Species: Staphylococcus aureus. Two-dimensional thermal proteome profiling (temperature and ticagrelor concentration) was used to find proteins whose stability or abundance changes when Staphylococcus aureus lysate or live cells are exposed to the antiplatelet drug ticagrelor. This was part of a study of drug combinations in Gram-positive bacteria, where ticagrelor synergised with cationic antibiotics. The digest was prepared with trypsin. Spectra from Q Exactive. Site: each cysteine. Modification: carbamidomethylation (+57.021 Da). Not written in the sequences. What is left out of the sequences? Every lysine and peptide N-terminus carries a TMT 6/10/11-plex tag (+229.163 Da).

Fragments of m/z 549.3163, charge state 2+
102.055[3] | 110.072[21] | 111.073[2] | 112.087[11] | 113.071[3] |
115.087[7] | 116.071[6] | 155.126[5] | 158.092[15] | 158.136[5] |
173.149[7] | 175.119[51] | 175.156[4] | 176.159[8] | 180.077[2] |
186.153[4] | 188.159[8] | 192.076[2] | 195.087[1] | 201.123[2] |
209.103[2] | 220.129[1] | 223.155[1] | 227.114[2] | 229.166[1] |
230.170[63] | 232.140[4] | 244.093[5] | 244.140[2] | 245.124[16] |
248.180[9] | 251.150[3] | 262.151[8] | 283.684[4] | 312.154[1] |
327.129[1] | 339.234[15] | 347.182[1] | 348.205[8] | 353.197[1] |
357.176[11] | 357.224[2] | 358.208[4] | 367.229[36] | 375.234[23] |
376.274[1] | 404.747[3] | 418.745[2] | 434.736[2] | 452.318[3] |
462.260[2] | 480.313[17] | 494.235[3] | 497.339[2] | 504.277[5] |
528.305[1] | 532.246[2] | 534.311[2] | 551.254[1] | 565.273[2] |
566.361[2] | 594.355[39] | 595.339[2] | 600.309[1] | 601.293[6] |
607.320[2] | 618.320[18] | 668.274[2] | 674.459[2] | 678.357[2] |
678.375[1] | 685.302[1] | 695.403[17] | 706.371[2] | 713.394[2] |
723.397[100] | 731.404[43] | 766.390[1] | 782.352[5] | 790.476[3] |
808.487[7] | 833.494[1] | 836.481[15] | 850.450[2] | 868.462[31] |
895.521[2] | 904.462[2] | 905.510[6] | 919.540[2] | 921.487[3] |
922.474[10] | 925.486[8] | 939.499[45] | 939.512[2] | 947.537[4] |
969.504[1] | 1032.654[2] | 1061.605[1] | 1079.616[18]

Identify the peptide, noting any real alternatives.
1. HLNEISR, probability 99%

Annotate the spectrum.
[(175.119, "y1"), (262.151, "y2"), (375.234, "y3"), (504.277, "y4"), (618.320, "y5"), (731.404, "y6"), (367.229, "b1"), (480.313, "b2"), (594.355, "b3"), (723.397, "b4"), (836.481, "b5"), (418.745, "b5++"), (462.260, "b6++"), (158.092, "y1-NH3"), (244.140, "y2-H2O"), (245.124, "y2-NH3"), (357.224, "y3-H2O"), (358.208, "y3-NH3"), (600.309, "y5-H2O"), (601.293, "y5-NH3"), (713.394, "y6-H2O"), (706.371, "b4-NH3"), (353.197, "b4-H2O++"), (905.510, "b6-H2O"), (339.234, "a1"), (452.318, "a2"), (566.361, "a3"), (695.403, "a4"), (808.487, "a5"), (201.123, "IS internal"), (244.093, "NE internal"), (357.176, "LNE internal"), (102.055, "immonium E"), (110.072, "immonium H"), (112.087, "immonium R-NH3"), (230.170, "intact tag"), (111.073, "immonium H iso1")]

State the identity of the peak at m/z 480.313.
The peak at m/z 480.313 is b2: the first 2 residues (HL), charge 1+.

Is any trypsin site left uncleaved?
None were missed.

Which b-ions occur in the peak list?
b1, b2, b3, b4, b5 and b6.

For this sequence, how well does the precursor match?
A theoretical m/z of 549.3169 puts the error at -1.0 ppm.